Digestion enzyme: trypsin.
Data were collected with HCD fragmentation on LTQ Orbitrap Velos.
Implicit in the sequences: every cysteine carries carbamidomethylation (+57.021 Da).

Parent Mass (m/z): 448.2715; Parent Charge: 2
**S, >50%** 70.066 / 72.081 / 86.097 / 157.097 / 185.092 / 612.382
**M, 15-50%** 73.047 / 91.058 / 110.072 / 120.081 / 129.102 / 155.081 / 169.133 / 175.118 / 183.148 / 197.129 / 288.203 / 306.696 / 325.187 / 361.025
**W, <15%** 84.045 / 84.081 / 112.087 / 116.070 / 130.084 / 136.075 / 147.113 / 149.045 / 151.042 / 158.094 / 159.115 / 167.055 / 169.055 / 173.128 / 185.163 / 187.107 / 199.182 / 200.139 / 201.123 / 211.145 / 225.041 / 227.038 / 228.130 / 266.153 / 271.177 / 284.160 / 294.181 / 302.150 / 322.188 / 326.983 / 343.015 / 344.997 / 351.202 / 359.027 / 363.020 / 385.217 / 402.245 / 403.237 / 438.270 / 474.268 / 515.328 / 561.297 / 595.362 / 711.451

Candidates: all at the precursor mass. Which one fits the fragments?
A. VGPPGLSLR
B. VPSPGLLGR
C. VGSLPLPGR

Answer: B, VPSPGLLGR. Matched b and y ions per candidate: 4 for A, 6 for B and 2 for C.

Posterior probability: 0.85
Labelled peaks: 70.07 (immonium P) | 72.08 (immonium V) | 86.10 (immonium L/I) | 112.09 (immonium R-NH3) | 155.08 (internal PG) | 157.10 (internal PS-CO) | 158.09 (y1-NH3) | 169.13 (a2) | 175.12 (y1) | 185.09 (internal PS) | 197.13 (b2) | 266.15 (b3-H2O) | 284.16 (b3) | 306.70 (y6²⁺) | 438.27 (internal PGLLG) | 515.33 (y5) | 595.36 (y6-NH3) | 612.38 (y6)